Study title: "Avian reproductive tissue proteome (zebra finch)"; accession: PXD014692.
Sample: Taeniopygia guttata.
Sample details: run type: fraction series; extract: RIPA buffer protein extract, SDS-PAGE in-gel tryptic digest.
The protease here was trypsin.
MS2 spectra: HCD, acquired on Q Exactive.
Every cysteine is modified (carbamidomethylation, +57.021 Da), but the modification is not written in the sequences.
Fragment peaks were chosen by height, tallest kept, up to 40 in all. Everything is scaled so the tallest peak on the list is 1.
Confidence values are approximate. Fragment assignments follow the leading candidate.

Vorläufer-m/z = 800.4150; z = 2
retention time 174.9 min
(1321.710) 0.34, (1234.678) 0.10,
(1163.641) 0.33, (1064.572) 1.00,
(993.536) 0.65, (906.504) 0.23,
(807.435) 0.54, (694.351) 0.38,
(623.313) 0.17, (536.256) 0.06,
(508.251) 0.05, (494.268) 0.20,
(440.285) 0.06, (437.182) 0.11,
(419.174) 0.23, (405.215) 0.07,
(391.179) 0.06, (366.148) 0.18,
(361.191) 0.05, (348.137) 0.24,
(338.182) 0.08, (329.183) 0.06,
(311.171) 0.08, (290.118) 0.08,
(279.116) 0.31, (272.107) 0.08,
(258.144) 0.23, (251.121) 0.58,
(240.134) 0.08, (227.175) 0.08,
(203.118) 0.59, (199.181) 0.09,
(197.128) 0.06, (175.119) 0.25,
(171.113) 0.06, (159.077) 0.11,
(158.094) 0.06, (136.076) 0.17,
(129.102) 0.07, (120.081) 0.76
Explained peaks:
120.081	immonium F
136.076	immonium Y
158.094	y1-NH3
159.077	internal SA
171.113	internal AV
175.119	y1
240.134	internal SAV-H2O
251.121	a2
258.144	internal SAV
272.107	internal MSA-H2O
279.116	b2
290.118	internal MSA
329.183	internal SAVA
338.182	y2
348.137	b3-H2O
366.148	b3
419.174	b4-H2O
437.182	b4
494.268	y3
536.256	b5
623.313	y4
694.351	y5
807.435	y6
906.504	y7
993.536	y8
1064.572	y9
1163.641	y10
1234.678	y11
1321.710	y12
Interpretation: FMSAVASVLAEK(+27.99)YR
Certainty: 90%
Not ruled out: -
Formula: C72H114N18O21S
Calculated monoisotopic mass: 1598.8127 Da
Precursor mass error: +1.7 ppm
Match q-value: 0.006
Precursor neutral mass: 1598.815 Da